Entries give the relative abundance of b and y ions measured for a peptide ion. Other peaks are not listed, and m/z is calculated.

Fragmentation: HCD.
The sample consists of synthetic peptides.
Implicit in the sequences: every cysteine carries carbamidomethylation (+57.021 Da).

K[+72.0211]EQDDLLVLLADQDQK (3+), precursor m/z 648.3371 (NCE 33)
147.113 17 y(1)
275.171 26 y(2)
330.166 9 b(2)
390.198 15 y(3)
457.727 8 b(7)++
458.225 17 b(3)
507.261 7 b(8)++
518.257 24 y(4)
573.251 7 b(4)
633.284 44 y(5)
688.278 27 b(5)
704.321 100 y(6)
801.362 59 b(6)
817.405 73 y(7)
914.447 67 b(7)
930.489 53 y(8)
1013.515 33 b(8)
1029.557 18 y(9)
1126.599 5 b(9)

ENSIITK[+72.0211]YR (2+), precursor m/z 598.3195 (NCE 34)
175.119 28 y(1)
244.093 9 b(2)
331.125 11 b(3)
338.182 9 y(2)
376.719 1 y(5)++
429.732 52 b(7)++
444.209 2 b(4)
538.298 15 y(3)
639.346 66 y(4)
752.430 98 y(5)
858.457 100 b(7)
865.514 21 y(6)
952.546 32 y(7)

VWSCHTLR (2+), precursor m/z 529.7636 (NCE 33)
175.119 13 y(1)
286.155 9 b(2)
387.190 9 y(6)++
389.251 6 y(3)
480.229 17 y(7)++
526.310 11 y(4)
686.340 20 y(5)
773.372 100 y(6)
959.452 15 y(7)

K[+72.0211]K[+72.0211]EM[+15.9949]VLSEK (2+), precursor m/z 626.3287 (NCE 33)
147.113 57 y(1)
276.155 20 y(2)
339.162 5 b(4)++
363.187 91 y(3)
401.239 55 b(2)
476.271 50 y(4)
488.755 5 b(7)++
530.282 36 b(3)
575.340 19 y(5)
677.317 21 b(4)
722.375 23 y(6)
776.386 27 b(5)
851.418 100 y(7)
889.470 7 b(6)
1051.534 33 y(8)
1105.545 4 b(8)

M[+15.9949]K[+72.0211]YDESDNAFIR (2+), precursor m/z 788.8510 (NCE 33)
175.119 44 y(1)
288.203 16 y(2)
348.159 40 b(2)
435.271 11 y(3)
506.309 6 y(4)
511.222 16 b(3)
620.352 29 y(5)
735.378 6 y(6)
822.410 30 y(7)
951.453 36 y(8)
1066.480 71 y(9)
1229.543 100 y(10)
1429.659 8 y(11)

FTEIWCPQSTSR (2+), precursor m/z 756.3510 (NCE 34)
175.119 100 y(1)
249.123 9 b(2)
378.166 11 b(3)
450.231 3 y(4)
491.250 2 b(4)
675.342 35 y(6)
677.329 2 b(5)
835.373 33 y(7)
934.413 4 b(7)
1021.452 54 y(8)
1134.536 14 y(9)
1263.579 8 y(10)
1337.583 5 b(11)